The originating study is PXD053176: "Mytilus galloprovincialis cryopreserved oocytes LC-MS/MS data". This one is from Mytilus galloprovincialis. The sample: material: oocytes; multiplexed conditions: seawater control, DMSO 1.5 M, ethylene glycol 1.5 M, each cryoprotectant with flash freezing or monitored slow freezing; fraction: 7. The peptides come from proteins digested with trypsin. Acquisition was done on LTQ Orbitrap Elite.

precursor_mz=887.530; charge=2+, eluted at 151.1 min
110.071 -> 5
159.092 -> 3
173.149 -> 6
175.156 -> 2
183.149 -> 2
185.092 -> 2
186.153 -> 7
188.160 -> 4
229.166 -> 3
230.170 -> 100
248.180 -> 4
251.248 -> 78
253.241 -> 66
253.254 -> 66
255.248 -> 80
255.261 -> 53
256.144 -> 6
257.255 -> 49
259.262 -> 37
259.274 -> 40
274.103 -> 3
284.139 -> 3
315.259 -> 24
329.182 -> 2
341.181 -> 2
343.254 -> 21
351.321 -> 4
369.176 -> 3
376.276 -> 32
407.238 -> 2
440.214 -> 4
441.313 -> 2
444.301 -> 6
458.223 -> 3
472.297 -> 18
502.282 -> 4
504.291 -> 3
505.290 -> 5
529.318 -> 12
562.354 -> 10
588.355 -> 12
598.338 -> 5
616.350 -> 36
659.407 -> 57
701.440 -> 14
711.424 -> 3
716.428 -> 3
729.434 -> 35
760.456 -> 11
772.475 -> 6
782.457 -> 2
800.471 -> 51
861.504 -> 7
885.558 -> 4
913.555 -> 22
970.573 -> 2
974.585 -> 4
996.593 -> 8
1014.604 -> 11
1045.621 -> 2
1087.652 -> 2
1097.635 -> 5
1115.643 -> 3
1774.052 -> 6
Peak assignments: immonium W at 159.092, intact tag at 230.170, EGS internal at 274.103, a1 at 315.259, GSLA internal at 329.182, b1 at 343.254, y1 at 376.276, a2 at 444.301, b2 at 472.297, b3 at 529.318, y2 at 562.354, a4 at 588.355, b4-H2O at 598.338, b4 at 616.350, y3 at 659.407, a5 at 701.440, b5-H2O at 711.424, b5 at 729.434, y4 at 760.456, a6 at 772.475, b6-H2O at 782.457, b6 at 800.471, y5 at 861.504, a7 at 885.558, b7 at 913.555, y6 at 974.585, b8-H2O at 996.593, b8 at 1014.604, y7 at 1045.621, a9 at 1087.652, b9-H2O at 1097.635, b9 at 1115.643, precursor at 1774.052
First choice: [TMT6plex]-IEGSLALTTPWK[TMT6plex]
Estimated probability: 0.99
Mods: a TMT 6/10/11-plex tag on the N-terminus and a TMT 6/10/11-plex tag on K12 | Formula: C77[13C]8H138N16[15N]2O22 | Calculated mass: 1773.0442 Da | Explained intensity: 49% | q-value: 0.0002 | Protein: Vitellogenin domain-containing protein (MGAL_10B068583, A0A8B6DJL7) | Protein positions: 1516-1527 | Observed mass: 1773.045 Da | Order taken from the database: none